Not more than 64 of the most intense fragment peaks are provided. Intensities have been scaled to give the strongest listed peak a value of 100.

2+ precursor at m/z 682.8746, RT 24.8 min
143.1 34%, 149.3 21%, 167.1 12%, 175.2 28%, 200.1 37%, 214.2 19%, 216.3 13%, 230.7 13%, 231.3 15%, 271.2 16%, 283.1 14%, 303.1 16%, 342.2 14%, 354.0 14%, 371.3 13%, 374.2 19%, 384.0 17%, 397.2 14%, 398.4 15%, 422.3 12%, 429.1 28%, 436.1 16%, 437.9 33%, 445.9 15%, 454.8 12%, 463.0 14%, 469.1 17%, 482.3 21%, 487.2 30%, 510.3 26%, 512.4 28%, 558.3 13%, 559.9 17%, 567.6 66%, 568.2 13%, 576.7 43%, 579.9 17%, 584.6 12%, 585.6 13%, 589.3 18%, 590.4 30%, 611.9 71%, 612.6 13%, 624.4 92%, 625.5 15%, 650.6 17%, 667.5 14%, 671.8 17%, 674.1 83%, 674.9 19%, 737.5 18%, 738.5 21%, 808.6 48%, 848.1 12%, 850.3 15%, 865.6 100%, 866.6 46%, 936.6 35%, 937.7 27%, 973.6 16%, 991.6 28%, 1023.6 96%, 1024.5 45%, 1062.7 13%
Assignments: y8 (865.6), y10 (1023.6), y5 (624.4), precursor-H2O++ (674.1), y12++ (611.9), y7 (808.6), y8 iso1 (866.6), y10 iso1 (1024.5), y11++ (576.7), y9 (936.6), b2 (143.1), b11 (991.6), y1 (175.2), y10++ (512.4), b5 (429.1), y9 iso1 (937.7), b6-H2O (482.3), y3 (374.2), b3 (214.2), y6 (737.5), b11-H2O (973.6), y5 iso1 (625.5), b4 (342.2), b12 (1062.7)
Candidate: AAAQSAGALHLAQR (99%)
Mods: none
Molecular formula: C57H97N21O18
Calculated monoisotopic mass: 1363.7320 Da
Precursor mass error: +1.9 ppm
Explained intensity: 57%
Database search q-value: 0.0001
Neutral mass: 1363.735 Da

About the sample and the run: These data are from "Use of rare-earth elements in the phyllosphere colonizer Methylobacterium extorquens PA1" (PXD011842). The sample was obtained from Methylorubrum extorquens PA1. Sample details: strain: PA1; material: bacterial cells. Enzyme used for proteolysis: trypsin. Acquisition details: instrument Orbitrap Fusion, fragmentation HCD. Fragment m/z values are accurate only to about 0.5.